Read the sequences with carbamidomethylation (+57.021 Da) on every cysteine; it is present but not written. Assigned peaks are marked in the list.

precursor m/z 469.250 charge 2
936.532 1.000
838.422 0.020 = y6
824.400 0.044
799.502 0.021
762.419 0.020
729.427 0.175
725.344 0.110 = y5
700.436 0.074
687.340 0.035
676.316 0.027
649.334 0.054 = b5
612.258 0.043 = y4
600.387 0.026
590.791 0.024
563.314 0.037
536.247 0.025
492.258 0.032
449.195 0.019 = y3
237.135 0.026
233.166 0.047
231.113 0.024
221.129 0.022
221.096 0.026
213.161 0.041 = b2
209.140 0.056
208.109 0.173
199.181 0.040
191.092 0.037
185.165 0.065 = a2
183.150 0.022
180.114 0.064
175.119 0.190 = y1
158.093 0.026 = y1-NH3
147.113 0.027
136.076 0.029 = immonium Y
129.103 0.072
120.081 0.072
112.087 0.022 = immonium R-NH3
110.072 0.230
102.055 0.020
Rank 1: VLLYCNR [confident, 99%]
Theoretical neutral mass: 936.4851 Da
Bonds covered: 6 of 6
Protein match: Autolytic lysozyme (lyc1, A0ABY3YZY3)
Species: Streptomyces rimosus
Observed mass: 936.485 Da

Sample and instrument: Species of origin: Streptomyces rimosus subsp. rimosus. Sample details: material: cells. The proteins had been digested by trypsin. The experiment used Q Exactive HF as its mass spectrometer. Peaks come from MaxQuant's processed lists, in which most multiply charged fragments are given as 1+.